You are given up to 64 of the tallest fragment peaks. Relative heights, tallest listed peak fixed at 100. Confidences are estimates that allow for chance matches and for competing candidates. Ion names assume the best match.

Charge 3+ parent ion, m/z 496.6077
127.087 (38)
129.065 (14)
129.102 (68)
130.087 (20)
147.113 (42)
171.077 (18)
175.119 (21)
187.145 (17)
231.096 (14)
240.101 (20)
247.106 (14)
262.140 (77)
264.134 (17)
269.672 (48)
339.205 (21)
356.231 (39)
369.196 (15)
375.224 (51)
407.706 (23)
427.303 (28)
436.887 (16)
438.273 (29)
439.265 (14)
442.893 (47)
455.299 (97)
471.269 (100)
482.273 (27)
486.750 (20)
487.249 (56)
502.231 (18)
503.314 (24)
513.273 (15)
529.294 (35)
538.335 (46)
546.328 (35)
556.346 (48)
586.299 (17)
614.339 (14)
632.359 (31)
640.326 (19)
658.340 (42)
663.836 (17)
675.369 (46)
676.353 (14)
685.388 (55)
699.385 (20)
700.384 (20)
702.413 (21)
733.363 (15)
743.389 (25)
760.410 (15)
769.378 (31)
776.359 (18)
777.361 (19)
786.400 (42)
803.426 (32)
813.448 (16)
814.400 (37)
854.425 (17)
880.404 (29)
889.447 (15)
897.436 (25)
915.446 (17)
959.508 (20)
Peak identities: 129.102 -> y1-18 | 130.087 -> y1-17 | 147.113 -> y1 | 231.096 -> int(TE) | 262.140 -> y2 | 269.672 -> b5-18^2 | 339.205 -> b3-17 | 356.231 -> b3 | 375.224 -> y3 | 427.303 -> a4 | 438.273 -> b4-17 | 455.299 -> b4 | 529.294 -> y4-17 | 538.335 -> b5-18 | 546.328 -> y4 | 556.346 -> b5 | 658.340 -> y5-17 | 675.369 -> y5 | 685.388 -> b6 | 786.400 -> y6-17 | 803.426 -> y6 | 813.448 -> b7 | 915.446 -> y7-17
Match: KLNVTEQEK(carb)IDK
ID confidence: probable, 90%
Chemical formula: C63H110N18O23; Monoisotopic mass: 1486.7991 Da; Precursor error: +1.4 ppm; Intensity explained: 49%; Bonds covered: 9 of 11; Protein match: Alpha-enolase (ENO1, P06733); Position in protein: 81-92; Taxon: Homo sapiens; Measured neutral mass: 1486.801 Da

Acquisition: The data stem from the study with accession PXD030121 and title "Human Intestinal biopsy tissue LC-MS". Source species: Homo sapiens. Proteomic analysis of colon biopsy tissue from ulcerative colitis patients, comparing responders and non-responders to infliximab, and severe versus mild disease without infliximab history. The aim is to identify candidate drug targets and predictors of non-response to infliximab. Digestion enzyme: trypsin. Instrument used: Orbitrap Exploris 480. Fragmentation used: HCD.